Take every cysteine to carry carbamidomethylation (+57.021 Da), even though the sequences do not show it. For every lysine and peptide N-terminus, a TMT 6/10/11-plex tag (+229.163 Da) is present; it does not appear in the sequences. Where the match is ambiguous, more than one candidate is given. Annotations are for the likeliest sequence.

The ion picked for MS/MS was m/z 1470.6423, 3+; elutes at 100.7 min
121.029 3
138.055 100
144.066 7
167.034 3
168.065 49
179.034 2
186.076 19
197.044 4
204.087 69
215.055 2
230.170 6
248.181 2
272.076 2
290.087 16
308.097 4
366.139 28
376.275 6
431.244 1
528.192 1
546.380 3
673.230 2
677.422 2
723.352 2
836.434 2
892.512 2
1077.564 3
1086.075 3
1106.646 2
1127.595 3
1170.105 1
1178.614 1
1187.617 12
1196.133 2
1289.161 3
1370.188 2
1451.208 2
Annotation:
m/z 376.28: y1+
m/z 546.38: y3+
m/z 677.42: y4+
m/z 892.51: y6+
m/z 1106.65: y8+
m/z 431.24: b2+
m/z 723.35: b4+
m/z 836.43: b5+
m/z 138.06: HexNAc fragment
m/z 144.07: HexNAc fragment
m/z 168.07: HexNAc-2H2O
m/z 186.08: HexNAc-H2O
m/z 204.09: HexNAc
m/z 290.09: NeuGc-H2O
m/z 308.10: NeuGc
m/z 366.14: HexHexNAc
m/z 528.19: Hex2HexNAc
m/z 1086.08: Y0++
m/z 1187.62: Y1++
m/z 1289.16: Y2++
m/z 1370.19: Y3++
m/z 1451.21: Y4++
m/z 230.17: cleaved tag
ID: SNYELN[+2236.7623]DTLSQMGIK via the M+2 peak
Posterior probability: 90%
Mods: an N-glycan of composition HexNAc4Hex5NeuGc2 on N6 | Chemical formula: C172[13C]8H293N27[15N]2O94S | Theoretical neutral mass: 4406.8968 Da | Explained intensity: 92% | Backbone bonds with an ion: 8 of 14 | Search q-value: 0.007 | Stretches of unproven order: S1-N2, Y3-E4, N6-D7, T8-L9, S10-Q11, G13-I14

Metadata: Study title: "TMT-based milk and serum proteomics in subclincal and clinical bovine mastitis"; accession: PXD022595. Origin (species): Bos taurus. Conditions of this sample: material: serum. The protease used was trypsin. Instrument for these spectra: Q Exactive.